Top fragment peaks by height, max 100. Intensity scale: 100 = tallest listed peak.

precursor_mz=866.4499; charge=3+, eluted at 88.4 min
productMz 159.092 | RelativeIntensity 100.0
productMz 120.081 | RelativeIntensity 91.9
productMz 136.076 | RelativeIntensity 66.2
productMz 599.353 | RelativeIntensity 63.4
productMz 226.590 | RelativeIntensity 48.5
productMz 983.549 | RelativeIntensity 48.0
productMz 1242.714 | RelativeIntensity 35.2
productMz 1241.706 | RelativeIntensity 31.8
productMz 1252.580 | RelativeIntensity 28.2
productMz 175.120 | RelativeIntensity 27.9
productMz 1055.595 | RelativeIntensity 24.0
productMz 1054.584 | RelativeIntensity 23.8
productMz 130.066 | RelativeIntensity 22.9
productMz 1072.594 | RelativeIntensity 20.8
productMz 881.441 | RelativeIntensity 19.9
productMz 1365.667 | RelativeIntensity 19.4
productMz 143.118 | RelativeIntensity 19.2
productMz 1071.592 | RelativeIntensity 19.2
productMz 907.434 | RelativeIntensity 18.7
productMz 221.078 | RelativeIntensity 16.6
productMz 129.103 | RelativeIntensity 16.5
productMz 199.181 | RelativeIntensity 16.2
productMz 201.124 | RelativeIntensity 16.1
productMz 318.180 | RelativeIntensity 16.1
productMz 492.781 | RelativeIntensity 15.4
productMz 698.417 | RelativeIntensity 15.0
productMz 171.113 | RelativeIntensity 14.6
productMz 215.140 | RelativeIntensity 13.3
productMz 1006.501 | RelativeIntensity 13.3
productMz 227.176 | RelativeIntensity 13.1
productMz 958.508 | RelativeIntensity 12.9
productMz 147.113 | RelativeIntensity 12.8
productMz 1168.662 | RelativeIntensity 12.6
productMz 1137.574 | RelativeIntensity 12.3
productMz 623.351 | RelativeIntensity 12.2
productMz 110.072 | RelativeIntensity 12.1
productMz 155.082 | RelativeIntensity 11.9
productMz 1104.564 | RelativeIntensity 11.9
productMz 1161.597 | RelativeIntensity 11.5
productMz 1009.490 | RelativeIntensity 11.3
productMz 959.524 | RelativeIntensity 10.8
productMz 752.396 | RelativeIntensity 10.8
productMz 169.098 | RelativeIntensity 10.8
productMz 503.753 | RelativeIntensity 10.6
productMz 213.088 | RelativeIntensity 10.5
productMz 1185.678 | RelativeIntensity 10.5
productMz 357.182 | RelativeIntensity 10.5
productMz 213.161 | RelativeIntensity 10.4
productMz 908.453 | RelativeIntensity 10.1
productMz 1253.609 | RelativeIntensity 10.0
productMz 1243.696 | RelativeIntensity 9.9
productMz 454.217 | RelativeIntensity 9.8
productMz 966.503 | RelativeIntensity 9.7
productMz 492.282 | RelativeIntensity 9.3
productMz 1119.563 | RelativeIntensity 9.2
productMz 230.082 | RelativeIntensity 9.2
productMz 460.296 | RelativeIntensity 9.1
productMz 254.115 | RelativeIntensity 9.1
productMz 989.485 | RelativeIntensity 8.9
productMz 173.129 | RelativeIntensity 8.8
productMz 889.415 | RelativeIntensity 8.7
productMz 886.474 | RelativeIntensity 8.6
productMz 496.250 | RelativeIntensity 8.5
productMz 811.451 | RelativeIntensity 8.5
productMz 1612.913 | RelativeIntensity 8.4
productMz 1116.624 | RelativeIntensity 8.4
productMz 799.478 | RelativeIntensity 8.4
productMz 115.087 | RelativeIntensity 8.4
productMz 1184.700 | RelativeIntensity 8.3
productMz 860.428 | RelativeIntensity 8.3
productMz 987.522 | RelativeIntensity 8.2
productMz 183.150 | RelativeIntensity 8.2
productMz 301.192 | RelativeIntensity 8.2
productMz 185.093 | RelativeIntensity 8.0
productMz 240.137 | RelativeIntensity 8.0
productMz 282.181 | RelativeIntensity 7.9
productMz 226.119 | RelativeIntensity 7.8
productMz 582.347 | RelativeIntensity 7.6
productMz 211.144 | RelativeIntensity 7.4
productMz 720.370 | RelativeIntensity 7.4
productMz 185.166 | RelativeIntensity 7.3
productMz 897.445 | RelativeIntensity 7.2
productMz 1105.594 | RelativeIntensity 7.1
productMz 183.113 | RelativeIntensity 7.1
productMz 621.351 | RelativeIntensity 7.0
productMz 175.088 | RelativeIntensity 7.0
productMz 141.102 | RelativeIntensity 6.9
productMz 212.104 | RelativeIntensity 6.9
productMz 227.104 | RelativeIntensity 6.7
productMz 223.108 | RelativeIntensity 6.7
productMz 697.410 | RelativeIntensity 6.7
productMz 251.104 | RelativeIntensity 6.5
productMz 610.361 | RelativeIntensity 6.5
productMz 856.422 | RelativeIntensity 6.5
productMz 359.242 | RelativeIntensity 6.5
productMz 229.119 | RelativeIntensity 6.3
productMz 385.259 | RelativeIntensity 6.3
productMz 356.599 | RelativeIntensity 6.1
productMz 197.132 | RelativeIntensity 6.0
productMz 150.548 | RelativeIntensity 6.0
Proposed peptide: YM[+15.9949]TGLPDIVIILDQQEEYTALR
Conf.: 99%
Other contenders: none
Mods: oxidation on M2
Calculated mass: 2596.3095 Da
Mass error: +7.1 ppm
Matched intensity: 20%
Backbone bonds with an ion: 13 of 21
Precursor neutral mass: 2596.328 Da
Residues the ladder does not order: Y1-I8, A20-L21
Assigned peaks: imm Y = 136.076; y10+ = 1252.580; y1+ = 175.120; y7+ = 881.441; y11+ = 1365.667; b8+ = 907.434; b9+ = 1006.501; b11-CH4SO+ = 1168.662; y9+ = 1137.574; y5+ = 623.351; y8+ = 1009.490; y6+ = 752.396; b10+ = 1119.563; y4+ = 460.296; b8-H2O+ = 889.415; y8-H2O++ = 496.250; parent-H2O+++ = 860.428; y3+ = 359.242
Probably co-isolated: RDLNVVGFGLIGWLAPSSIPAINGK (3+, m/z 865.49): y1+ = 147.113; y3+ = 318.180; y6+ = 599.353; b9+ = 958.508; y10+ = 983.549; b10+ = 1071.592; b12+ = 1241.706

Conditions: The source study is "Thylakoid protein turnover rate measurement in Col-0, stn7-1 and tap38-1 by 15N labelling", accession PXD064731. The sample was obtained from Arabidopsis thaliana. Sample details: strain: Col-0; genotype: wild type; treatment: 15N metabolic labelling. Protein cleavage by trypsin. Instrument: Orbitrap Exploris 240 (fragmentation by HCD).